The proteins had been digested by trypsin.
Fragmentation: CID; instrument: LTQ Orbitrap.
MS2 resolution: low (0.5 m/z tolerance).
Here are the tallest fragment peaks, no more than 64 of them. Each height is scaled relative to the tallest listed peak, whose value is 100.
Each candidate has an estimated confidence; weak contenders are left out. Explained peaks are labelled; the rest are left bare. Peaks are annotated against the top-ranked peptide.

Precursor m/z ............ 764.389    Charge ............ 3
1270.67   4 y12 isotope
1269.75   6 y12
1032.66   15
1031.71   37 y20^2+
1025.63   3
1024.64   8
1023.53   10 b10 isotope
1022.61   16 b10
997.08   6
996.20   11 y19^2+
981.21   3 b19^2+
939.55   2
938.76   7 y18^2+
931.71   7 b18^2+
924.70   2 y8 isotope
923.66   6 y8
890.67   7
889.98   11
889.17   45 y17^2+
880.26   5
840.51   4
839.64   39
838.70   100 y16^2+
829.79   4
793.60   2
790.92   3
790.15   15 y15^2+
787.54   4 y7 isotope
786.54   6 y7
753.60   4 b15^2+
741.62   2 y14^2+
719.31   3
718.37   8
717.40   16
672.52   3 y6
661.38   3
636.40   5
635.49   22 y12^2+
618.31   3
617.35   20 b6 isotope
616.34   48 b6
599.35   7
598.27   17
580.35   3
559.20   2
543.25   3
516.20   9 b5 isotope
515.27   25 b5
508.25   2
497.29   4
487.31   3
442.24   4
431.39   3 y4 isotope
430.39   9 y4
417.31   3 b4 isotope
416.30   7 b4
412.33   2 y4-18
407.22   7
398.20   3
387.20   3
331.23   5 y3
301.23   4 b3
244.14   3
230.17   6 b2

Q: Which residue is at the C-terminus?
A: K (lysine).

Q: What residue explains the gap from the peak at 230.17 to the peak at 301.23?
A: Observed difference: 71.06. Matching residue: alanine (A). Residue mass: 71.04.

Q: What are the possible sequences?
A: TKADVTPPPDGSTTHNLEVSPK
Match confidence: 99%

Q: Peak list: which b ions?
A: b2, b3, b4, b5, b6, b10, b15, b18 and b19.